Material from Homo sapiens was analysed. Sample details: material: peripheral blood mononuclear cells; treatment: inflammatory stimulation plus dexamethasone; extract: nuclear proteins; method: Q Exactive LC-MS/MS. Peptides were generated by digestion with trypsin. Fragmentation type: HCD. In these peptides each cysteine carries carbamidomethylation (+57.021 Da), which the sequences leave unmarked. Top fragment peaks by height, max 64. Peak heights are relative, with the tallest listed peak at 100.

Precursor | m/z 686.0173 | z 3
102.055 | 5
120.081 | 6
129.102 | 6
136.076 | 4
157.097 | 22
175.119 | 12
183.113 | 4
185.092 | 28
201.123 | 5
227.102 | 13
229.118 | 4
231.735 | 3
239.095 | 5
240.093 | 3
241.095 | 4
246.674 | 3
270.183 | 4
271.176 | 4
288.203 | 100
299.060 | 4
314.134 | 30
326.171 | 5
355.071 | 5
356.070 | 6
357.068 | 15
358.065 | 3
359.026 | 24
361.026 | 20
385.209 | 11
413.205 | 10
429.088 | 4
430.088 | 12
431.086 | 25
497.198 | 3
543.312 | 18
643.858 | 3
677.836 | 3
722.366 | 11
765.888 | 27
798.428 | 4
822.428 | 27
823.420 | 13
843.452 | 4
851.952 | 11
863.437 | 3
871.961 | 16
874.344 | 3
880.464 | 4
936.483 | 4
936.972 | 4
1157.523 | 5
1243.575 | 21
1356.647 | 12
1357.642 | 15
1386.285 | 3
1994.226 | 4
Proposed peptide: SPEVLSGGEDGAVRLWDLR (99%)
Mods: none
Monoisotopic mass: 2055.0385 Da
Protein match: THO complex subunit 6 (THOC6, Q86W42)
Position in protein: 180-198
Taxon: Homo sapiens
Order taken from the database: S1-P2, G7-D10, G11-R14, L15-D17
Annotation: immonium E at 102.055 | a(2) at 157.097 | y(1) at 175.119 | int LS-H2O at 183.113 | b(2) at 185.092 | int LS at 201.123 | int PE at 227.102 | int EV at 229.118 | y(2)-NH3 at 271.176 | y(2) at 288.203 | b(3) at 314.134 | int PEV at 326.171 | a(4) at 385.209 | b(4) at 413.205 | y(9)^2 at 543.312 | b(14)^2 at 677.836 | y(13)^2 at 722.366 | y(14)^2 at 765.888 | y(15)^2 at 822.428 | y(16)^2 at 871.961 | y(17)^2 at 936.483